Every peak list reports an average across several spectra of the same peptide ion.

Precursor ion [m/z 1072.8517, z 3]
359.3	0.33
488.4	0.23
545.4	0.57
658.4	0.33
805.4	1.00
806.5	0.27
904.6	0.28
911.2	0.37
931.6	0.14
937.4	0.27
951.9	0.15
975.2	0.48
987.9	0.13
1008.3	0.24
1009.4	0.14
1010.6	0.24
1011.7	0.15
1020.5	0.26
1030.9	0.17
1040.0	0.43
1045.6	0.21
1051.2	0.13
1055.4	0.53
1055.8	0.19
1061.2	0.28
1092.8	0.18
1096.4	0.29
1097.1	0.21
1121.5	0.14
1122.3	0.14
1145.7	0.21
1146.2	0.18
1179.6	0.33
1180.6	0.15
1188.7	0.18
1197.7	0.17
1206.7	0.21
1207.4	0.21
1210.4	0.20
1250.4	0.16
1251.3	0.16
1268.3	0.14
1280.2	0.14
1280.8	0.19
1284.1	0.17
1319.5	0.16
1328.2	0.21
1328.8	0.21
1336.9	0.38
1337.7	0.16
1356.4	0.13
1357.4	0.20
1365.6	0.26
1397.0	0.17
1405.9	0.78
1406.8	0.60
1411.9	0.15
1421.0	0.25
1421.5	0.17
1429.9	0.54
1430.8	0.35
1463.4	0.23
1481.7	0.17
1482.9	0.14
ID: EYNPM[+15.9949]FEVIEKPEISNTSSTVFLGEPSR, 99%
Modifications: oxidation on M5
Molecular formula: C142H218N34O49S
Theoretical neutral mass: 3215.5333 Da
Intensity explained: 56%
Protein's organism: Schizosaccharomyces pombe
Residues whose order the peaks leave open: E1-N3, M5-F6, P12-I14, S15-N16, S19-T20, P26-R28
Marked peaks:
* 359.3 = y3
* 488.4 = y4
* 545.4 = y5
* 658.4 = y6
* 805.4 = y7
* 806.5 = y7 isotope
* 904.6 = y8
* 911.2 = y17++
* 975.2 = y18++
* 1010.6 = b17-H2O++
* 1040.0 = y19++
* 1092.8 = y10
* 1096.4 = y20++
* 1121.5 = b9-H2O
* 1145.7 = y21++
* 1179.6 = y11
* 1180.6 = y11 isotope
* 1197.7 = b21-H2O++
* 1206.7 = b21++
* 1210.4 = y22++
* 1280.2 = b22++
* 1280.8 = y12
* 1336.9 = b23++
* 1356.4 = b24-H2O++
* 1357.4 = y24++
* 1405.9 = y25++
* 1421.0 = b25-H2O++
* 1429.9 = b25++
* 1481.7 = y14

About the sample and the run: The sample derives from Schizosaccharomyces pombe. The technique used to fragment the peptides was CID. Fragment m/z values are accurate only to about 0.5.